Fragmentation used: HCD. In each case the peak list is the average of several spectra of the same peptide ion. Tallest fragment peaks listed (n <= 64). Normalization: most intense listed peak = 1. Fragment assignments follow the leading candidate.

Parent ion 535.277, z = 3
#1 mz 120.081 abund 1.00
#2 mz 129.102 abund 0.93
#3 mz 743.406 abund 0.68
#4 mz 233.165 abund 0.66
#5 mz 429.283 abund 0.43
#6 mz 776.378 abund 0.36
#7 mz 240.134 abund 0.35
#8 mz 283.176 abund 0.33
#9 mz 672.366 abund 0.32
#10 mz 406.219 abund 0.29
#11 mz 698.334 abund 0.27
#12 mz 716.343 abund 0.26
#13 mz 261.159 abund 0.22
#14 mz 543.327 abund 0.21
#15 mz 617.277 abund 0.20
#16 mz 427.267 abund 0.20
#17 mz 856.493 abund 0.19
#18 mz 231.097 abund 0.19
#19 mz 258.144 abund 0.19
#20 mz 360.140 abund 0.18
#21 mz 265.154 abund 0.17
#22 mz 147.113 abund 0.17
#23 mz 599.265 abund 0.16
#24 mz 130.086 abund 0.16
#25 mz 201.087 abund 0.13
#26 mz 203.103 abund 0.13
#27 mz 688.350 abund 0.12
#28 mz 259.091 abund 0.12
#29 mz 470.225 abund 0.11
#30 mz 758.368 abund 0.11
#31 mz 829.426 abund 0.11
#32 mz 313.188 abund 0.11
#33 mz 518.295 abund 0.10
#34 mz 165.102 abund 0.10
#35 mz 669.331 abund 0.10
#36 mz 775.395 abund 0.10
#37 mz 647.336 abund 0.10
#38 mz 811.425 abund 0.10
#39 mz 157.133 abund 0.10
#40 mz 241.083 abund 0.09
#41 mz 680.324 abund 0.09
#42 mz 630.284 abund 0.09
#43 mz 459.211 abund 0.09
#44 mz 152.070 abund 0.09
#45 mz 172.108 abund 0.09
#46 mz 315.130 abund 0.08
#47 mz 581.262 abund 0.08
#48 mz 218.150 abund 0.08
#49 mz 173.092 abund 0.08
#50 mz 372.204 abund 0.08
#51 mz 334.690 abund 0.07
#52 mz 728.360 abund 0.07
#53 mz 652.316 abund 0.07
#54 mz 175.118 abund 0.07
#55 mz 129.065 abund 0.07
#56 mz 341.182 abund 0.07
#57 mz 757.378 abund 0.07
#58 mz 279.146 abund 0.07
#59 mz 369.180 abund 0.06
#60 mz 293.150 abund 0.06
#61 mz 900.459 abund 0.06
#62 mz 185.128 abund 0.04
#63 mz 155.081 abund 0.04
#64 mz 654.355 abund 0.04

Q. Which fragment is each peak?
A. 129.102 -> y1-H2O, 130.086 -> y1-NH3, 147.113 -> y1, 240.134 -> b2-H2O, 258.144 -> b2, 283.176 -> internal PGK, 315.130 -> internal AEN, 341.182 -> b3-H2O, 372.204 -> y7(2+), 429.283 -> y4, 470.225 -> b4-H2O, 543.327 -> y5, 654.355 -> y6-H2O, 672.366 -> y6, 743.406 -> y7, 856.493 -> y8

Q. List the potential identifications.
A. EKTEE(diox)VIAENPGKK
P(correct): 0.99

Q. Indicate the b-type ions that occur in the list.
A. b2.